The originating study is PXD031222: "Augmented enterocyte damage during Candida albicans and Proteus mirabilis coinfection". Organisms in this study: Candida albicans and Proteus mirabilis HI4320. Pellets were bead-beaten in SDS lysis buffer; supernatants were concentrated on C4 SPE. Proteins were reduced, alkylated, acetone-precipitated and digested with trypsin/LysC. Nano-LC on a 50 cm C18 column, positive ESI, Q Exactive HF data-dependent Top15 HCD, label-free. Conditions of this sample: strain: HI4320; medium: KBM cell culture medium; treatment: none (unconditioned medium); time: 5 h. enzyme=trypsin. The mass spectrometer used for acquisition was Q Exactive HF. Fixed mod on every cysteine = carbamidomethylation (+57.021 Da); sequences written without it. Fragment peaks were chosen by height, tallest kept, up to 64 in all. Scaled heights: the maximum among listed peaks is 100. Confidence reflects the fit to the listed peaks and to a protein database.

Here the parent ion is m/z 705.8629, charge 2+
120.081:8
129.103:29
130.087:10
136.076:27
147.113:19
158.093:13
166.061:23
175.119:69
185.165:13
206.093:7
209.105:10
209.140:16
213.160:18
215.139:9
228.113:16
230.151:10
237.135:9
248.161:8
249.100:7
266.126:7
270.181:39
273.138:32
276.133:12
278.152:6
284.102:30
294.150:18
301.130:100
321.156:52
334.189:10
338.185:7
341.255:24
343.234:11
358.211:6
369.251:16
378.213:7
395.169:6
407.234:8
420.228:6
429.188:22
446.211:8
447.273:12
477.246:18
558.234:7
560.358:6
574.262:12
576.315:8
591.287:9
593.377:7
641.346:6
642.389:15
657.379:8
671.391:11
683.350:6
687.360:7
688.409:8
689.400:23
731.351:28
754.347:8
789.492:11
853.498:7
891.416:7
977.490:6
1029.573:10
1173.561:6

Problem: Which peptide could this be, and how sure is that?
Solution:
- YHQEPVHILM[Oxidation]K | almost certain, 99%

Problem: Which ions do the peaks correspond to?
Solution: y_1-H2O = 129.10, y_1-NH3 = 130.09, immonium Y = 136.08, y_1 = 147.11, y_2-CH4SO = 230.15, a_2 = 273.14, y_2 = 294.15, b_2 = 301.13, internal PVH = 334.19, y_3-CH4SO = 343.23, internal HQE = 395.17, y_3 = 407.23, b_3 = 429.19, b_7++ = 446.21, internal PVHI = 447.27, b_4 = 558.23, internal PVHIL = 560.36, y_5-CH4SO = 593.38, y_5 = 657.38, b_6 = 754.35, y_7 = 853.50, b_7 = 891.42

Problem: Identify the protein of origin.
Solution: Phosphoribosylformylglycinamidine synthase (purL, B4EZW3, Proteus mirabilis), residues 281 to 291.

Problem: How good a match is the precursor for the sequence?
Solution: Using the theoretical m/z of 705.8636, one obtains an error of -0.9 ppm.

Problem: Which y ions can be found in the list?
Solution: y1, y2, y3, y5 and y7.

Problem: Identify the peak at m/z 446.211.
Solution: At m/z 446.211 the ion is b_7++, which denotes the first 7 residues (YHQEPVH), charge 2+.